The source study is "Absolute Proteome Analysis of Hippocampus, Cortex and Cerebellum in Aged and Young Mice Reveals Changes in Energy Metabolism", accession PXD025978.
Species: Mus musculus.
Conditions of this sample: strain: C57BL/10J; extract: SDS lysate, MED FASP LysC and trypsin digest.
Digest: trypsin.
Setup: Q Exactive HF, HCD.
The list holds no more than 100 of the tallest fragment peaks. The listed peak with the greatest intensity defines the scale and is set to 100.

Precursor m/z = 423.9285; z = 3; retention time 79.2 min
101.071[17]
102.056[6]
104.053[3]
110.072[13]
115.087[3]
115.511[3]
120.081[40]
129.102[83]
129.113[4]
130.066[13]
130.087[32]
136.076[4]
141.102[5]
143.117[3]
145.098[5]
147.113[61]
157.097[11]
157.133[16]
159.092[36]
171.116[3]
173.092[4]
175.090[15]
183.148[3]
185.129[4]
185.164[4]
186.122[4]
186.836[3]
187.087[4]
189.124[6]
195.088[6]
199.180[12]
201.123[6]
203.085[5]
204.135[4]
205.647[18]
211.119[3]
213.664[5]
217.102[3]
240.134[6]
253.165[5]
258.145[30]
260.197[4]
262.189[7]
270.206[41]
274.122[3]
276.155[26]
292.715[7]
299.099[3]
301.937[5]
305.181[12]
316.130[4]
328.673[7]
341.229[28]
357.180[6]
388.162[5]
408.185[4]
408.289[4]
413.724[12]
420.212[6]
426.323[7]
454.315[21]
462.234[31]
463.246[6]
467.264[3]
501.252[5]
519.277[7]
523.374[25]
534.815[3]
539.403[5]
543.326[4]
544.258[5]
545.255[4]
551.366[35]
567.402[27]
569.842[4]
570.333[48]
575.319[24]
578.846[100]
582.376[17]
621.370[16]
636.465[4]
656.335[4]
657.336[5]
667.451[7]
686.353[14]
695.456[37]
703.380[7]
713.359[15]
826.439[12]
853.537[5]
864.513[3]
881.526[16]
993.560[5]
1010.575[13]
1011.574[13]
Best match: IARLLQLWEK [high]
PTMs: none; Chemical formula: C60H100N16O14; Matched intensity: 55%; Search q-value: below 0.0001; Protein match: Calcium homeostasis endoplasmic reticulum protein (Cherp, Q8CGZ0); Taxon: Mus musculus; Neutral mass: 1268.764 Da
Identified fragments:
mz,ion
101.07,immonium Q
102.06,immonium E
129.10,y1-18
129.11,immonium R
130.07,y2-17(2+)
130.09,y1-17
147.11,y1
157.13,a2
159.09,immonium W
171.12,b3(2+)
185.13,b2
258.15,y2-18
276.16,y2
316.13,WE internal
341.23,b3
454.32,b4
462.23,y3
534.82,y8-17(2+)
539.40,a5
543.33,y8(2+)
567.40,b5
569.84,y9-18(2+)
570.33,y9-17(2+)
575.32,y4
578.85,y9(2+)
686.35,y5-17
695.46,b6
703.38,y5